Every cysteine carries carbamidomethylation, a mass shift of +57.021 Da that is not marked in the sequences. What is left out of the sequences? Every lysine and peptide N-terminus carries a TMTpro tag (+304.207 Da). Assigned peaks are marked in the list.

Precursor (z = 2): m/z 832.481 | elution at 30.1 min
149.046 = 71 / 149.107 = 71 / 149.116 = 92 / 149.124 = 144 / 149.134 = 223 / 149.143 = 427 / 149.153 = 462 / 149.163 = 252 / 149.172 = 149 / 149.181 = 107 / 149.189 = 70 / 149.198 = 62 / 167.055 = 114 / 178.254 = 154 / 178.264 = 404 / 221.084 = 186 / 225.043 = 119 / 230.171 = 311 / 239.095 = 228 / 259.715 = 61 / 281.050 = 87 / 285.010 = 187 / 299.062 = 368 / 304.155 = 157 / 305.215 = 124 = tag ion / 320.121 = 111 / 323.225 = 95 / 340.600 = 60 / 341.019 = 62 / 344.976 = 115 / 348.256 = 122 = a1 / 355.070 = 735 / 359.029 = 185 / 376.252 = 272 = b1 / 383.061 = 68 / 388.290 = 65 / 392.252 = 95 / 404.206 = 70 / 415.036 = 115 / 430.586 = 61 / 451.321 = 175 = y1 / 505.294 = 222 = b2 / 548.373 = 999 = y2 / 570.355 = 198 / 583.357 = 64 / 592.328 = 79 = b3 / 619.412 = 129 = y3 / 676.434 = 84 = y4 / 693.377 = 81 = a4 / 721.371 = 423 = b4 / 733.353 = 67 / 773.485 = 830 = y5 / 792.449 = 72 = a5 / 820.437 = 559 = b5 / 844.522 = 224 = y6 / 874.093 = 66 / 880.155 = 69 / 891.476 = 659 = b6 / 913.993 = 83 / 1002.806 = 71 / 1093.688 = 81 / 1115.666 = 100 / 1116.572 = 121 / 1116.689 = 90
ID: AESEVAPGAPK 99%
Modifications: only the fixed ones
Formula: C61[13C]14H124N14[15N]4O23
Calculated mass: 1662.9438 Da
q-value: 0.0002
Protein match: Myosin-binding protein C, cardiac-type (Mybpc3, Q3UIK0)
Protein positions: 111-121
Protein's organism: Mus musculus
Precursor neutral mass: 1662.947 Da
Order taken from the database: none

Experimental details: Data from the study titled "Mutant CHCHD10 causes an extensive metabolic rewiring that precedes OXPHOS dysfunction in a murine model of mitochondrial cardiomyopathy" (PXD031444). The sample was sourced from Mus musculus. Sample details: material: heart. Digestion: trypsin. The instrument in this experiment was Orbitrap Fusion Lumos; ions were fragmented by HCD.